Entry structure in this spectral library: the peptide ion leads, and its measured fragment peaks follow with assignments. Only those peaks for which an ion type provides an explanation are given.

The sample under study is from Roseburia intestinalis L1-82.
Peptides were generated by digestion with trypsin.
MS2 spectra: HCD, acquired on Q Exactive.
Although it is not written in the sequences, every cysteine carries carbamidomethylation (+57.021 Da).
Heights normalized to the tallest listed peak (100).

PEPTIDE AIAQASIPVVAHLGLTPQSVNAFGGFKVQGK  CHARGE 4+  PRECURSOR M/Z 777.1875
226.118	49	int PQ
256.165	55	b(3)
269.124	26	int QAS-H2O
271.140	56	int AQA
287.135	14	int QAS
295.140	41	int PQS-H2O
296.196	31	int PVV
308.171	11	int VAH
313.150	32	int PQS
313.187	18	int IAQ
314.182	18	y(3)-H2O
315.166	22	y(3)-NH3
322.188	11	int AHL
332.192	36	y(3)
358.172	22	int AQAS
367.198	11	b(4)-NH3
367.234	32	int PVVA
384.224	28	b(4)
410.737	12	y(8)++
412.219	11	int PQSV
421.256	12	int VAHL
431.261	34	y(4)
455.261	20	b(5)
484.271	23	y(9)++
504.293	43	int PVVAH
519.790	14	y(10)++
524.282	12	b(6)-H2O
526.262	13	int PQSVN
559.356	23	y(5)
576.811	21	y(11)++
597.299	13	int PQSVNA
617.377	43	int PVVAHL
637.366	12	b(7)-H2O
706.424	10	y(6)
763.446	24	y(7)
782.417	56	y(15)++
817.787	46	y(24)+++
820.467	100	y(8)
832.941	11	y(16)++
917.994	23	y(18)++
967.535	79	y(9)
974.535	13	y(19)++
1038.572	50	y(10)
1043.066	24	y(20)++
1078.584	17	y(21)++
1128.116	11	y(22)++
1135.592	16	y(11)-NH3
1152.615	85	y(11)
1217.671	20	y(24)-NH3++
1226.179	88	y(24)++
1251.686	18	y(12)
1338.717	29	y(13)
1546.804	10	y(15)-NH3
1563.827	40	y(15)
1664.876	11	y(16)
1834.980	17	y(18)
Certainty: 0.99

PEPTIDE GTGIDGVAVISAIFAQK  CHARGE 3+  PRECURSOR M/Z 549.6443
120.081	34	imm F
129.102	20	y(1)-H2O
130.086	4	y(1)-NH3
131.081	28	a(2)
141.066	10	b(2)-H2O
143.118	26	int GI-CO
147.113	19	y(1)
157.134	8	int AI-CO
159.076	24	b(2)
171.112	10	int GI
173.055	3	int DG
173.128	10	int IS-CO
183.113	4	int IS-H2O
185.128	4	int AI
185.165	12	int VI-CO
191.118	9	int FA-CO
198.087	17	b(3)-H2O
200.103	4	int AQ
201.123	8	int IS
213.160	4	int VI
216.098	4	b(3)
219.113	13	int FA
228.134	5	int GVA
233.165	5	int IF-CO
254.150	9	int TGI-H2O
257.161	15	y(2)-H2O
258.145	30	y(2)-NH3
261.160	8	int IF
272.125	19	int DGV
272.160	22	int TGI
275.171	25	y(2)
286.140	11	int GID
301.187	14	a(4)
311.171	5	b(4)-H2O
329.182	12	b(4)
332.196	5	int AIF
343.161	21	int GIDG
346.208	48	y(3)
347.171	13	int FAQ
419.228	4	int SAIF
426.197	4	b(5)-H2O
493.277	74	y(4)
582.287	16	b(7)-H2O
600.301	4	b(7)
606.361	38	y(5)
643.341	9	a(8)
653.324	35	b(8)-H2O
671.335	11	b(8)
677.398	28	y(6)
752.392	20	b(9)-H2O
764.429	100	y(7)
770.404	12	b(9)
877.514	36	y(8)
976.585	4	y(9)
977.581	4	y(9) isotope
1047.620	8	y(10)
Certainty: 0.99

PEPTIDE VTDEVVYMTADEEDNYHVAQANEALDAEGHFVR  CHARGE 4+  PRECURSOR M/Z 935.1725
263.139	33	int VY
267.116	33	int YM-CO
274.187	7	y(2)
288.119	8	int TAD
295.111	19	int YM
298.139	23	b(3)-H2O
308.171	5	y(5)++
310.176	6	int EVV-H2O
315.129	11	int ANE
316.150	24	b(3)
326.134	5	int DEV-H2O
328.113	6	int TDE-H2O
328.187	8	int EVV
344.145	49	int DEV
346.124	46	int TDE
362.206	7	int VVY
378.148	6	int YMT-H2O
394.178	4	int VYM
396.158	8	int YMT
408.211	9	y(7)++
417.197	23	a(4)
419.160	6	int MTAD
421.256	12	y(3)
427.181	15	b(4)-H2O
443.213	16	int DEVV
445.193	100	b(4)
465.724	4	y(8)++
516.265	21	a(5)
522.265	5	y(9)++
526.251	16	b(5)-H2O
544.261	54	b(5)
558.317	10	y(4)
598.309	4	y(5)-NH3
615.336	39	y(5)
625.320	6	b(6)-H2O
643.329	14	b(6)
679.327	5	y(12)++
744.378	19	y(6)
806.392	7	b(7)
814.395	4	y(15)++
815.414	48	y(7)
930.442	56	y(8)
1013.987	4	y(18)++
1014.490	6	y(18)++ isotope
1032.448	4	y(27)+++
1043.527	39	y(9)
1065.485	4	y(28)+++
1071.008	8	y(19)++
1114.565	32	y(10)
1120.020	4	y(20)-NH3++
1128.521	5	y(20)++
1129.024	9	y(20)++ isotope
1184.536	5	y(21)-NH3++
1193.049	6	y(21)++
1193.549	11	y(21)++ isotope
1243.605	10	y(11)
1257.569	10	y(22)++
1306.565	7	y(23)-NH3++
1315.079	19	y(23)++
1350.596	18	y(24)++
1357.648	15	y(12)
1401.123	28	y(25)++
1428.687	16	y(13)
1458.135	6	y(26)-NH3++
1466.646	12	y(26)++
1539.712	4	y(14)-NH3
1548.173	7	y(27)++
1556.745	7	y(14)
1627.780	28	y(15)
1726.862	9	y(16)
1727.854	10	y(16) isotope
1863.909	5	y(17)
Certainty: 0.99

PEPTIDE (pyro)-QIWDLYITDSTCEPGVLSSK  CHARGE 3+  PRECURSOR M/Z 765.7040
159.091	55	imm W
171.076	6	int ST-H2O
173.128	2	int LS-CO
183.113	2	int LS-H2O
187.144	7	int IT-CO
189.087	5	int ST
197.128	20	a(2)
199.071	6	int TD-H2O
201.123	8	int LS
215.139	10	int IT
216.134	2	y(2)-H2O
217.082	11	int TD
225.123	5	b(2)
229.118	8	int DL
234.144	14	y(2)
249.159	36	int LY-CO
254.149	17	int PGV
262.086	7	int TC
274.119	4	int WD-CO
277.154	16	int LY
286.103	10	int TDS-H2O
290.080	10	int CE
302.113	66	int WD
304.114	5	int TDS
312.155	4	int ITD-H2O
321.177	31	y(3)
330.166	6	int ITD
344.205	14	y(7)++
367.234	8	int PGVL
378.203	3	int YIT
383.207	3	a(3)
391.128	3	int TCE
392.182	7	int DLY
411.202	30	b(3)
415.198	8	int IWD
416.251	3	y(4)-H2O
434.261	28	y(4)
454.266	5	int PGVLS
480.224	13	y(9)-NH3++
493.230	2	int YITD
498.236	6	a(4)
526.229	100	b(4)
590.350	13	y(6)
611.318	8	a(5)
639.313	25	b(5)
669.393	3	y(7)-H2O
687.403	91	y(7)
798.434	10	y(8)-H2O
802.377	7	b(6)
816.444	14	y(8)
959.450	1	y(9)-NH3
976.475	22	y(9)
1077.524	8	y(10)
1164.560	10	y(11)
1279.578	7	y(12)
1362.620	2	y(13)-H2O
1380.631	12	y(13)
Certainty: 0.99

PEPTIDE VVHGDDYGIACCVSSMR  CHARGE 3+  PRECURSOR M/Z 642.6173
133.043	24	imm C(cam)
136.076	21	imm Y
143.118	5	int GI-CO
158.092	5	y(1)-NH3
171.113	4	int GI
175.119	23	y(1)
185.128	2	int IA
195.088	3	int HG
204.080	6	int AC-CO
232.075	12	int AC
232.111	11	int CV-CO
260.106	4	int CV
289.132	8	y(2)-NH3
306.159	5	y(2)
310.114	3	int HGD
321.068	9	int CC
336.202	16	b(3)
370.165	4	y(6)++
376.166	3	y(3)-NH3
392.105	5	int ACC
393.191	18	y(3)
393.223	2	b(4)
420.136	4	int CCV
425.141	10	int HGDD
441.175	4	y(7)-H2O++
450.179	11	y(7)++
463.195	2	y(4)-NH3
478.728	5	b(9)++
480.223	74	y(4)
508.251	5	b(5)
579.291	48	y(5)
605.268	4	b(6)-H2O
623.276	11	b(6)
739.322	70	y(6)
758.350	2	a(7)
768.331	2	b(7)-H2O
786.341	12	b(7)
815.365	7	a(8)
825.354	4	b(8)-H2O
843.362	100	b(8)
882.329	3	y(7)-NH3
899.352	58	y(7)
928.453	11	a(9)
956.446	28	b(9)
970.389	50	y(8)
1027.481	19	b(10)
1083.478	2	y(9)
1187.512	3	b(11)
Certainty: 0.99